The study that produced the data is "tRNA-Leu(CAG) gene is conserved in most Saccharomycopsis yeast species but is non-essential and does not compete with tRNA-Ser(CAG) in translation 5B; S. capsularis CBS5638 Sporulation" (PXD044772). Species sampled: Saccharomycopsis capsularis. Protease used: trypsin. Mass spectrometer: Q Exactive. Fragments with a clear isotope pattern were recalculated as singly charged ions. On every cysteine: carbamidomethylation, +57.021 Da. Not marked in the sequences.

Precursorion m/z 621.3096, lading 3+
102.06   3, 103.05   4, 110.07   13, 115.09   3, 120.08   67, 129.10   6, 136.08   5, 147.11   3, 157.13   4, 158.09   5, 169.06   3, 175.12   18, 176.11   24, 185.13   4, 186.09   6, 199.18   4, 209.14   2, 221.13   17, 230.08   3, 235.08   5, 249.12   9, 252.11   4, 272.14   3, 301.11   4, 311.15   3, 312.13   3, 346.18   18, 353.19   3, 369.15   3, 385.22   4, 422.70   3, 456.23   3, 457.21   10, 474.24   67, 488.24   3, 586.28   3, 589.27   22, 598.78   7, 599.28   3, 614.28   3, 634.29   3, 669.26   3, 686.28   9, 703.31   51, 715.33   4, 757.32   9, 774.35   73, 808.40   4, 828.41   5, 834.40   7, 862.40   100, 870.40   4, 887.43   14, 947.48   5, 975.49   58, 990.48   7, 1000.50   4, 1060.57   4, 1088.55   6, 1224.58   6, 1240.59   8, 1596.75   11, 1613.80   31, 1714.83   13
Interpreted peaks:
175.12 → y1
346.18 → y3
474.24 → y4
589.27 → y5
703.31 → y6
774.35 → y7
887.43 → y8
1000.50 → y9
1714.83 → y15
634.29 → b5
862.40 → b7
975.49 → b8
488.24 → b8++
158.09 → y1-NH3
272.14 → y2-NH3
456.23 → y4-H2O
457.21 → y4-NH3
686.28 → y6-NH3
757.32 → y7-NH3
870.40 → y8-NH3
422.70 → b7-H2O++
157.13 → int IA-CO
185.13 → int IA
186.09 → int AN
230.08 → int ND
301.11 → int AND
385.22 → int ERV
102.06 → imm(E)
120.08 → imm(F)
Candidate sequences: {"FSNERVEIIANDQGNR": "secure"}
Formula: C77H124N26O28
Precursor mass error: -0.5 ppm
Intensity explained: 72%
Cleavages seen: 10 of 15
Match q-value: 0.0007
Protein: Hsp70 family ATPase (DASC09_040160, A0AAV5QQ49)
Observed mass: 1860.907 Da
Residues the ladder does not order: S2-R5, V6-E7, G14-N15